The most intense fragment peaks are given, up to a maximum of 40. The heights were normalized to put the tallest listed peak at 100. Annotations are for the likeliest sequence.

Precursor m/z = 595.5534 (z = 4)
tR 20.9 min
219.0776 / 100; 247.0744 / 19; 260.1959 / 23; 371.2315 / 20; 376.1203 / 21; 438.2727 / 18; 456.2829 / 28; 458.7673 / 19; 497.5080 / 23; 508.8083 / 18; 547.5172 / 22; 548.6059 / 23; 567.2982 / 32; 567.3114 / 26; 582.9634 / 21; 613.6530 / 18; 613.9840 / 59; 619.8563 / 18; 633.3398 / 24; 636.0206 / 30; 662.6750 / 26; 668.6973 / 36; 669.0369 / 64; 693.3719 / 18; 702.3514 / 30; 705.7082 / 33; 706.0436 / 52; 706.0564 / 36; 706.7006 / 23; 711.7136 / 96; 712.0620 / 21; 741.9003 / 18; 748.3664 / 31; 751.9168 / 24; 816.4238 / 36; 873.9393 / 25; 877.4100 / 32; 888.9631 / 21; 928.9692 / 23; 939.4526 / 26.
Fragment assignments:
  260.20 y2+
  633.34 y5+
  748.37 y6+
  877.41 y7+
  888.96 y15++
  668.70 y17+++
  711.71 y18+++
  247.07 b2+
  376.12 b3+
  702.35 b6+
  816.42 b14++
  873.94 b15++
  582.96 b15+++
  939.45 b16++
  371.23 y3-NH3+
  219.08 a2+
  456.28 int EVKV
  669.04 y17+++ isotope
Peptide matches:
  DMEVKVQKSSKELEDMNQKL, probable, 90%
Monoisotopic mass: 2378.1821 Da
Precursor error: +1.0 ppm
Bonds covered: 9 of 19
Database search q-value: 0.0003
Source protein: Troponin I, fast skeletal muscle (Tnni2, P13412)
Position in protein: 81-100
Measured neutral mass: 2378.184 Da

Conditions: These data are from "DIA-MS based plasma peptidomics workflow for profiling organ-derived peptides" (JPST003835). Derived from Mus musculus. Sample details: material: muscle; extract: endogenous peptide extract. Protease: none. Tandem mass spectra were obtained on timsTOF HT.